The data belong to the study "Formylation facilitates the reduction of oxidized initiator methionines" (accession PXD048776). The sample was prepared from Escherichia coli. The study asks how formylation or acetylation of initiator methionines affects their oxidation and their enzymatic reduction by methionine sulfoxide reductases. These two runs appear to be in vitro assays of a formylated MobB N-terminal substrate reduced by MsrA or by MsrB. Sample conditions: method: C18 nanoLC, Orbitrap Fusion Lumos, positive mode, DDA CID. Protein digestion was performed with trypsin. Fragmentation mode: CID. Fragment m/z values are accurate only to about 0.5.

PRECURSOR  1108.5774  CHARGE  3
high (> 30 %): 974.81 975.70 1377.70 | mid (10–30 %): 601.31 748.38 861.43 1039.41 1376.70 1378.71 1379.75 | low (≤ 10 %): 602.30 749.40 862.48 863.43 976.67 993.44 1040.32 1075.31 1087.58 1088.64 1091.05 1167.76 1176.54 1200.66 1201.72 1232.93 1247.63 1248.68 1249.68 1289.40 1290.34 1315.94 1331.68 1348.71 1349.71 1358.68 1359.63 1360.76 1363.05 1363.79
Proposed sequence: FIGM(ox)TEPSIIAAEPPNPLVNELIIM(ox)PDIEK (probable, 90%)
Modifications: oxidation on M4 and oxidation on M25; Theoretical neutral mass: 3322.7081 Da; Matched intensity: 43%; Backbone bonds with an ion: 6 of 29; Organism: Escherichia coli; Precursor neutral mass: 3322.710 Da
What each peak is:
601.31 y5
602.30 y5 isotope
748.38 y6
749.40 y6 isotope
861.43 y7
862.48 y7 isotope
974.81 y17²⁺
1039.41 y18²⁺
1176.54 b11
1247.63 b12
1348.71 a13
1358.68 b13-H2O
1376.70 b13